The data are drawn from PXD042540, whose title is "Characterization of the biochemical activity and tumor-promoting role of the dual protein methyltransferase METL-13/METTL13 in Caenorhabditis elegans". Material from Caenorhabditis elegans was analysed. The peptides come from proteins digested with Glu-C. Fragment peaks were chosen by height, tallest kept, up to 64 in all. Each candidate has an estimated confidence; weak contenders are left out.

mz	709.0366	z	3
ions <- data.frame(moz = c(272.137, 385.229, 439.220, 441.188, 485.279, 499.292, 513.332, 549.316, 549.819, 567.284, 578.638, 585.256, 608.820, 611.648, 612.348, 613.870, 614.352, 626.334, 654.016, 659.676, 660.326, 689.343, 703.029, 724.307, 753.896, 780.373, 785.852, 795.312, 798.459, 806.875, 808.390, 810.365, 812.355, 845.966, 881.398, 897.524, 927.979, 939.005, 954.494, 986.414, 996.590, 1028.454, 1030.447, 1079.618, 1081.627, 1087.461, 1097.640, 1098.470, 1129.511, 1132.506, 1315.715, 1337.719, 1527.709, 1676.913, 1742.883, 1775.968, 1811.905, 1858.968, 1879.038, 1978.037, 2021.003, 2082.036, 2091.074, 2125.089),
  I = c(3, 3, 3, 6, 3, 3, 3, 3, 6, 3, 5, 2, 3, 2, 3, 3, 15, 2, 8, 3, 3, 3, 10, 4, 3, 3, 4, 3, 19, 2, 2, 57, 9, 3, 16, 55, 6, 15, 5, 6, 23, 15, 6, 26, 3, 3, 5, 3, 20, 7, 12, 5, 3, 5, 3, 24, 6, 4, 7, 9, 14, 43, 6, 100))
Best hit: unknown